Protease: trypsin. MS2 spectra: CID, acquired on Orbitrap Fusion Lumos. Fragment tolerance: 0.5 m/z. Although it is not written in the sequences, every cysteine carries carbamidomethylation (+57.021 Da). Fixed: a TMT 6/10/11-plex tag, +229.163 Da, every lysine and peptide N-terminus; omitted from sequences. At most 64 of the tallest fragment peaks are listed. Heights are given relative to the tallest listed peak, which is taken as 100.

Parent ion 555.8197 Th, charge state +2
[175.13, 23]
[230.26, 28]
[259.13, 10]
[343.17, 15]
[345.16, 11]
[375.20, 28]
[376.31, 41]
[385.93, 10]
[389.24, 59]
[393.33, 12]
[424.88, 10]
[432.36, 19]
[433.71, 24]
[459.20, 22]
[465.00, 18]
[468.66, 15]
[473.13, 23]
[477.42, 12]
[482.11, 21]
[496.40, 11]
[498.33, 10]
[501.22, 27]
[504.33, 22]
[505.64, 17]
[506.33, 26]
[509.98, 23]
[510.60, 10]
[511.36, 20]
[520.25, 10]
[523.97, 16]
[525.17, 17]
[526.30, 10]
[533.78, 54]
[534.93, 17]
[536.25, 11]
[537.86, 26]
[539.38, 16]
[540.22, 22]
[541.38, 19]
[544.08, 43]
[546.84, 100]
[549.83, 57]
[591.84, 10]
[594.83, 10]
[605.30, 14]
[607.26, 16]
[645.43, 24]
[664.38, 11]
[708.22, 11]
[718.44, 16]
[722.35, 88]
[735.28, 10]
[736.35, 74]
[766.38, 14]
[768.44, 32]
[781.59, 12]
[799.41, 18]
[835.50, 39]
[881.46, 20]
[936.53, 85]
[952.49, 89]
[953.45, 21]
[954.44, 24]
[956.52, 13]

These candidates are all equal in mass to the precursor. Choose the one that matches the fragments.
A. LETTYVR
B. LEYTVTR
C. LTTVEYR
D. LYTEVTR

D
Match counts for b and y ions: 5 for A, 7 for B, 4 for C and 11 for D.

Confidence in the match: firm
Fragment ions:
ion	m/z
y1	175.13
y2-NH3	259.13
b1	343.17
y3	375.20
y4	504.33
b2	506.33
precursor-H2O 2+	546.84
y5	605.30
b3	607.26
b4-H2O	718.44
b4	736.35
y6	768.44
b5	835.50
b6	936.53